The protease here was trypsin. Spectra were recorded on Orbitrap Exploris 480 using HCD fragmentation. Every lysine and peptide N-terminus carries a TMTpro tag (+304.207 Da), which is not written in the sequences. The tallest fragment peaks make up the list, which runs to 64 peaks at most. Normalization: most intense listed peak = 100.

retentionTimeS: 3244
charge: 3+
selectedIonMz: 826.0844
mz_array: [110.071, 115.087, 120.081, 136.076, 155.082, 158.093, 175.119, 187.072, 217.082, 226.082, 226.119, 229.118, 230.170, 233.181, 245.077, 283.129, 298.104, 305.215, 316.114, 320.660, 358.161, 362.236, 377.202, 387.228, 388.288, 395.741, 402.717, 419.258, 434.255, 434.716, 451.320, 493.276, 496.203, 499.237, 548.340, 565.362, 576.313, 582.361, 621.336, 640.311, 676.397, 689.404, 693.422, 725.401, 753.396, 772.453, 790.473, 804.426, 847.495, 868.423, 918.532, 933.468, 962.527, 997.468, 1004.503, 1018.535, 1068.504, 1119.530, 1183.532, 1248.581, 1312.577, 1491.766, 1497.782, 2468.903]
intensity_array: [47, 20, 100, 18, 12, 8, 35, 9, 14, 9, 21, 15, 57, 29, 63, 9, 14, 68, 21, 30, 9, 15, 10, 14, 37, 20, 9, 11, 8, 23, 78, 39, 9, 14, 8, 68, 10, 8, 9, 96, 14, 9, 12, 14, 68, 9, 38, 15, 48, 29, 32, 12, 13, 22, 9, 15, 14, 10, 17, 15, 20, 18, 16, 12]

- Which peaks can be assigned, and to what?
  120.08 -> F immonium, 155.08 -> int. GP, 187.07 -> int. AD, 217.08 -> int. DE-CO, 226.12 -> int. PQ, 229.12 -> int. ID, 245.08 -> int. DE, 298.10 -> int. DEA-H2O, 305.22 -> tag ion, 316.11 -> int. DEA, 358.16 -> int. IDE, 362.24 -> b1+, 387.23 -> y4-NH3++, 395.74 -> y4++, 451.32 -> y1+, 493.28 -> b2+, 548.34 -> y2-NH3+, 565.36 -> y2+, 576.31 -> b3-CH4SO+, 640.31 -> b3+, 676.40 -> y3-NH3+, 693.42 -> y3+, 725.40 -> a4+, 753.40 -> b4+, 790.47 -> y4+, 804.43 -> b5-CH4SO+, 847.50 -> y5+, 868.42 -> b5+, 918.53 -> y6+, 933.47 -> b6-CH4SO+, 997.47 -> b6+, 1004.50 -> b7-CH4SO+, 1068.50 -> b7+, 1119.53 -> b8-CH4SO+, 1183.53 -> b8+, 1248.58 -> b9-CH4SO+, 1312.58 -> b9+

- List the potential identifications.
  GMM(+15.99)IDEADEFVAGPQNK, 98%

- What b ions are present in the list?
  b1, b2, b3, b4, b5, b6, b7, b8 and b9.

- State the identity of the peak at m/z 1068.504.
  Peak m/z 1068.504 -> b7+: the first 7 residues (GMMIDEA), charge 1+.

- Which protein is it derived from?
  Integrator complex subunit 6-like (INTS6L, Q5JSJ4), residues 592 to 608; number of other genes with the same peptide: 1.